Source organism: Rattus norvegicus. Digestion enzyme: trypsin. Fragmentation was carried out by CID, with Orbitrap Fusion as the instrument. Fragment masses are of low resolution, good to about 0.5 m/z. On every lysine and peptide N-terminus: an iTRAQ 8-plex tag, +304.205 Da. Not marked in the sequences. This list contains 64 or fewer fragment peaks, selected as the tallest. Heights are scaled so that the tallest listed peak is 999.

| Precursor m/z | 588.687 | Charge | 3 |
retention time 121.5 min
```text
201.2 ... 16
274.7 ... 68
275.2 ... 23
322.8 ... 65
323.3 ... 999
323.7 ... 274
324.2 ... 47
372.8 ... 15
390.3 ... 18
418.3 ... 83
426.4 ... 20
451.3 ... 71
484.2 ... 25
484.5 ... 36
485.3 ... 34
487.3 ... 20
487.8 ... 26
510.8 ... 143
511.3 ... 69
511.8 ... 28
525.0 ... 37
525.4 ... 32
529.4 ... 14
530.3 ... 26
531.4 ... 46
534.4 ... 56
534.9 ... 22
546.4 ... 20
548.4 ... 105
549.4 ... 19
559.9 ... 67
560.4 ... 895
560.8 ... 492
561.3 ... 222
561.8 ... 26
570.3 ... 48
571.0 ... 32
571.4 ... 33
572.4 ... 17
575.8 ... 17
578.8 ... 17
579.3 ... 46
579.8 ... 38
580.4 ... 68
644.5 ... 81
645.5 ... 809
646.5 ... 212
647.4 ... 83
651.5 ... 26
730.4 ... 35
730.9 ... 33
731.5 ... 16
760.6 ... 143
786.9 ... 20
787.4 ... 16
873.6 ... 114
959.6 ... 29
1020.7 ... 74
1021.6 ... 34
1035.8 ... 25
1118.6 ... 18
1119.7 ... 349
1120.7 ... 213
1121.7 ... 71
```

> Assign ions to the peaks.
451.3 is y1 +K | 548.4 is y2 +P | 274.7 is y2(2+) | 645.5 is y3 +P | 323.3 is y3(2+) | 534.9 is y7(2+) | 418.3 is b1 +L | 1020.7 is b6 | 510.8 is b6(2+) | 1119.7 is b7 +V | 560.4 is b7(2+) | 531.4 is y2-17 | 549.4 is y2+i | 646.5 is y3+i | 1021.6 is b6+i | 1120.7 is b7+i

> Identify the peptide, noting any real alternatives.
1. LFMPNLVPPK (confidence 0.99)

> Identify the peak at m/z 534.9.
The signal at m/z 534.9 is annotated y7(2+): the last 7 residues (PNLVPPK), charge 2+.

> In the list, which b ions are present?
b1, b6 and b7.